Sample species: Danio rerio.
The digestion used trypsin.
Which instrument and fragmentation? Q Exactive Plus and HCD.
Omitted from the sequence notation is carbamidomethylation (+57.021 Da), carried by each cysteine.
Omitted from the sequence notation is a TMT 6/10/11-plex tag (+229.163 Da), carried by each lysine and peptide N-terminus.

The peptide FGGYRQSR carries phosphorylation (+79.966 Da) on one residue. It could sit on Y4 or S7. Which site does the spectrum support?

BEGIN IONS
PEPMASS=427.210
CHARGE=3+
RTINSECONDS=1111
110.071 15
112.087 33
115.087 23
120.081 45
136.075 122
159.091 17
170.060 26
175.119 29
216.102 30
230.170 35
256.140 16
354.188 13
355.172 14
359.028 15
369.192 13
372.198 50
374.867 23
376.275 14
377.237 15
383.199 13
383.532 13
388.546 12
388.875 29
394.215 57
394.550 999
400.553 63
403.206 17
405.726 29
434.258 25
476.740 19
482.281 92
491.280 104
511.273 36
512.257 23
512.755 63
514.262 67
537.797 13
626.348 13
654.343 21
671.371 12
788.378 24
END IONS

S7, not Y4, is consistent with b5^2 at 405.726 and b4 at 654.343. site: S7 | peptide: FGGYRQS(+79.97)R.

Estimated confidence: confident, 99%
Peaks accounted for: precursor-H3PO4^3 394.550; Y immonium 136.075; b3 491.280; y3-H3PO4 372.198; F immonium 120.081; whole tag 230.170; R-NH3 immonium 112.087; y1 175.119; b5^2 405.726; b2 434.258; b4 654.343; y7-H3PO4^2 403.206; b1 377.237; a4 626.348